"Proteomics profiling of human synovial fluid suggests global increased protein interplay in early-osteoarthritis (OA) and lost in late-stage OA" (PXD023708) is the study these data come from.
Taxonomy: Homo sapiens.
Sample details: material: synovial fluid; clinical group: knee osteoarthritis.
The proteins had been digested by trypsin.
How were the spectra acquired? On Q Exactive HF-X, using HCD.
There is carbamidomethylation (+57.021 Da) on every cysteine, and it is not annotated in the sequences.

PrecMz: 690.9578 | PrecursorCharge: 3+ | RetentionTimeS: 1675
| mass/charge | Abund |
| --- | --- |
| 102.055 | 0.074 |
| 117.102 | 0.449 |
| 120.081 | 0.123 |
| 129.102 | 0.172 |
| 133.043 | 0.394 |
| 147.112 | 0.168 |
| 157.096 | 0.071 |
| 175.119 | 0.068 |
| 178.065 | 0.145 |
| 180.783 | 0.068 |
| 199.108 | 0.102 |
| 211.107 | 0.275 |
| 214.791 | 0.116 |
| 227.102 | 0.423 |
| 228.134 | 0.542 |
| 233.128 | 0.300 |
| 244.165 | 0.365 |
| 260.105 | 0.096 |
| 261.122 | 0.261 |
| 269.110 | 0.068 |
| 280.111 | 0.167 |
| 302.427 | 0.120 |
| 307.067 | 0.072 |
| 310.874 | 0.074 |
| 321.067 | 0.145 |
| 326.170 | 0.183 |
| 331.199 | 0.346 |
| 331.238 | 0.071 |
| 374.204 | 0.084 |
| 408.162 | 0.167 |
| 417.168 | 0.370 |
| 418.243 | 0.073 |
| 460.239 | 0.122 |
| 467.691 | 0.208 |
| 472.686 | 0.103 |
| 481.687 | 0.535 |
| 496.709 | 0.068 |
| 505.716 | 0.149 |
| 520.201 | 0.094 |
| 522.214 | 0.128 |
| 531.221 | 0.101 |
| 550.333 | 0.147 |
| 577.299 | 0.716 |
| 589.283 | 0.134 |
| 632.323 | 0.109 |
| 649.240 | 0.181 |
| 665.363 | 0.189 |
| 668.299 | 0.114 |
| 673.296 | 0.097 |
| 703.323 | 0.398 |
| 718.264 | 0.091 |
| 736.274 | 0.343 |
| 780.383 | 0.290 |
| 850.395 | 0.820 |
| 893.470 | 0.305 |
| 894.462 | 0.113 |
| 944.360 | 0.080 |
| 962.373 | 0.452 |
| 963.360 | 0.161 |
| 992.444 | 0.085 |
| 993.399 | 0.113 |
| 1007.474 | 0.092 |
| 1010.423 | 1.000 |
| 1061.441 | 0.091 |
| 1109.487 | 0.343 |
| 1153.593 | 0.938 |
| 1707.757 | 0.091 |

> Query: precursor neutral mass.
From (m/z − 1.00728) × 3 we get 2069.852 Da.

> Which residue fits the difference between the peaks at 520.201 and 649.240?
Spacing 129.039 -> glutamate (E), residue mass 129.043.

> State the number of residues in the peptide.
Peptide length = 17 residues.

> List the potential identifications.
* CCKAESPEVCFNEESPK, probability 99%

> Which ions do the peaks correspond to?
imm. E = 102.055, imm. F = 120.081, y(1)-H2O = 129.102, a(1) = 133.043, y(1) = 147.112, y(3)-H2O++ = 157.096, PE-CO internal = 199.108, PE internal = 227.102, y(2) = 244.165, VC internal = 260.105, b(2) = 321.067, PEV internal = 326.170, y(3) = 331.199, b(7)-H2O++ = 408.162, b(7)++ = 417.168, y(4) = 460.239, b(8)-H2O++ = 472.686, b(8)++ = 481.687, y(8)-H2O++ = 496.709, y(8)++ = 505.716, b(4) = 520.201, b(9)-H2O++ = 522.214, b(9)++ = 531.221, y(5) = 589.283, b(5) = 649.240, y(11)++ = 668.299, y(6) = 703.323, b(6)-H2O = 718.264, b(6) = 736.274, y(7) = 850.395, b(8)-H2O = 944.360, b(8) = 962.373, y(8)-NH3 = 993.399, y(8) = 1010.423, b(9) = 1061.441, y(9) = 1109.487
Likely also present: VQPYLDDFQKK, charge 2, m/z 690.86; its peaks: b(2) = 228.134, y(4) = 550.333, y(5) = 665.363, y(6) = 780.383, y(7) = 893.470, y(9) = 1153.593